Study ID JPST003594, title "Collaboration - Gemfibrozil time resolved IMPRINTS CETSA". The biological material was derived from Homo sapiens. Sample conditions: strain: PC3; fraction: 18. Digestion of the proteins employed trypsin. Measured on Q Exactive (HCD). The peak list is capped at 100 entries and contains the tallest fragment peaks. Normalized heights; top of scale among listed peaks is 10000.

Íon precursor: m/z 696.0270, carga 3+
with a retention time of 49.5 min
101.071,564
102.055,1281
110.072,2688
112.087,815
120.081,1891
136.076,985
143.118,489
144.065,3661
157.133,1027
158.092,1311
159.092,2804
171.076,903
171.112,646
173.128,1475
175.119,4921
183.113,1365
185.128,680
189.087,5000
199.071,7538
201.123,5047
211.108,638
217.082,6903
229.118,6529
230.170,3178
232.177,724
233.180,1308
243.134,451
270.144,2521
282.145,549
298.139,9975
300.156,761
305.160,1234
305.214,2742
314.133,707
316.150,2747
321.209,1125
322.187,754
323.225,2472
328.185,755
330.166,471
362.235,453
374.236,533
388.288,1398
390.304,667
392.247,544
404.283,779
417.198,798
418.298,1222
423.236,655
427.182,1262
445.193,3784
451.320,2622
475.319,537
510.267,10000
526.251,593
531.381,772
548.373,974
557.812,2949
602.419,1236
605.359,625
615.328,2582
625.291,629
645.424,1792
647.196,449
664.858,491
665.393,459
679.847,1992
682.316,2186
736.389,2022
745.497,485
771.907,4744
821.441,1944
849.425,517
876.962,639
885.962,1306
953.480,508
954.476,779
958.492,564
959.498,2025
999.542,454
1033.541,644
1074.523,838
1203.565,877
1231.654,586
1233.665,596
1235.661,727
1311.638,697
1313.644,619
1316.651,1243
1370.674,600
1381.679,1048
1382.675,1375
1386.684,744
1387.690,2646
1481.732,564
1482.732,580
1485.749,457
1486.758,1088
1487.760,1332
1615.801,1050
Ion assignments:
y4 510.267
b3-18 298.139
b2-18 199.071
b2 217.082
int. VE 229.118
int. TV 201.123
a2 189.087
y1 175.119
y11(2+) 771.907
b4 445.193
y7(2+) 557.812
b3 316.150
intact tag 305.214
y8(2+) 615.328
y6 682.316
y10(2+) 736.389
y9(2+) 679.847
y12(2+) 821.441
immonium F 120.081
int. TV-28 173.128
int. TV-18 183.113
y1-17 158.092
y13(2+) 885.962
immonium E 102.055
b4-18 427.182
y2-17 305.160
int. AL-28 157.133
immonium R-17 112.087
a4 417.198
int. EVA 300.156
int. VEV 328.185
y2 322.187
int. AL 185.128
y3 423.236
int. VA 171.112
y13-18(2+) 876.962
int. VE-18 211.108
y5 625.291
int. DK(+304.21)G 605.359
b5-18 526.251
int. EVA-18 282.145
int. VA-28 143.118
int. TVE 330.166
int. LE 243.134
Candidate peptides:
#1 DTVEVALEDK(+304.21)GDSTFR	99%
Mods: a TMTpro tag on K10; Monoisotopic mass: 2085.0551 Da; Precursor mass error: +2.0 ppm; Matched intensity: 63%; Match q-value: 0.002; Protein: Filamin-C (FLNC, Q14315); Location: 422-437; Stretches of unproven order: D1-T2